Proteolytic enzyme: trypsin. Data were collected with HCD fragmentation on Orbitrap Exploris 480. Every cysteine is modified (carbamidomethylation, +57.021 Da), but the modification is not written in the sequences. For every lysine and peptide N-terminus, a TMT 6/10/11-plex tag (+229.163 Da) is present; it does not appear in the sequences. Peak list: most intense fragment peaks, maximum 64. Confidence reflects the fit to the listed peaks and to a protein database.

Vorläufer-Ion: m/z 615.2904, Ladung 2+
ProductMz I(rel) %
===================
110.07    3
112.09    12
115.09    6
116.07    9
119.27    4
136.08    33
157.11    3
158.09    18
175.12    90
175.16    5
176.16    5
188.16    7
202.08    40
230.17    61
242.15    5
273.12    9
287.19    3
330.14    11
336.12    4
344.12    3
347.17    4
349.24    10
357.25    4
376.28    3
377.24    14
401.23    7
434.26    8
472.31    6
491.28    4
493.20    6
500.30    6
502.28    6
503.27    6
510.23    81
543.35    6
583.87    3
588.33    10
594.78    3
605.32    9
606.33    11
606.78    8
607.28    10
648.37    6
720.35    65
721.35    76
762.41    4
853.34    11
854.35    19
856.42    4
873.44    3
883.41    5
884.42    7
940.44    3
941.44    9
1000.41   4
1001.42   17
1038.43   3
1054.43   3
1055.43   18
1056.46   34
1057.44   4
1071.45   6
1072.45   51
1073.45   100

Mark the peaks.
175.12 [y1 +R], 347.17 [y3 +GD], 510.23 [y4 +Y], 853.34 [y8], 377.24 [b1 +F], 434.26 [b2 +G], 491.28 [b3 +G], 605.32 [b4 +N], 720.35 [b5 +D], 883.41 [b6 +Y], 940.44 [b7 +G], 157.11 [y1-H2O], 158.09 [y1-NH3], 273.12 [y2-NH3], 330.14 [y3-NH3], 493.20 [y4-NH3], 1038.43 [b8-NH3], 349.24 [a1], 606.78 [parent-NH3 2+], 336.12 [internal DYG], 344.12 [internal GGND], 112.09 [immonium R-NH3], 136.08 [immonium Y], 230.17 [cleaved tag], 607.28 [parent-NH3 2+ isotope]

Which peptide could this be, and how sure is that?
FGGNDYGDR [0.99]